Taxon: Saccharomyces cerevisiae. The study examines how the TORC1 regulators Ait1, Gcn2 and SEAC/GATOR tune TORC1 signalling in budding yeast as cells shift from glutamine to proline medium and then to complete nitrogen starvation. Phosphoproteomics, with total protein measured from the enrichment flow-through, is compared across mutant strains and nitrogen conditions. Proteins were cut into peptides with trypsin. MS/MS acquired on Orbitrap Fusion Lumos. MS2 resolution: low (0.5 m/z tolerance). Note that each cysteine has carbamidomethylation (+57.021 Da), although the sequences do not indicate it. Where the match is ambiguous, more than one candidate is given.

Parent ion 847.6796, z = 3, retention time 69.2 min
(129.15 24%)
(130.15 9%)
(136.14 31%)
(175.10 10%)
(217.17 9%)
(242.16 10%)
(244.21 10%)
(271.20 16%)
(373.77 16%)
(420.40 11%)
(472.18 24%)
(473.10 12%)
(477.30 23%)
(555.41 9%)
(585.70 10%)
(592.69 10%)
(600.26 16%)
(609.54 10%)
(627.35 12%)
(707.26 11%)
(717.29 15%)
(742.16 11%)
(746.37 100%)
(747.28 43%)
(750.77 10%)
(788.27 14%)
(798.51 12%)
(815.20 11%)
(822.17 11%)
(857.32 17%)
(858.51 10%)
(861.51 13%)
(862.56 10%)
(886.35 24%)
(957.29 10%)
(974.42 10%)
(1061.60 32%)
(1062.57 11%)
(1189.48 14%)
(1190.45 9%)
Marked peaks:
y7 746.37
y7 13C 747.28
y10 1061.60
immonium Y 136.14
a1 or y1-18 129.15
b7 886.35
y4 477.30
y7^2+ 373.77
b2 271.20
b6-98 717.29
b10 1189.48
b7-98 788.27
y8 861.51
y10 13C 1062.57
b4-98^2+ 244.21
y9 974.42
b10 13C 1190.45
Hits: {"RNS[Phospho]M[Oxidation]DDASTDQYSLDPGDSDKK": "firm"}
Calculated monoisotopic mass: 2540.0010 Da | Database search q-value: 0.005 | Protein match: Histone deacetylase complex subunit CTI6 (CTI6, Q08923) | Location: 214-235 | Protein's organism: Saccharomyces cerevisiae | Observed mass: 2540.017 Da | Order not fixed by the main ion series: R1-N2, S3-A7, S8-D10, Q11-Y12, P16-D18, S19-K22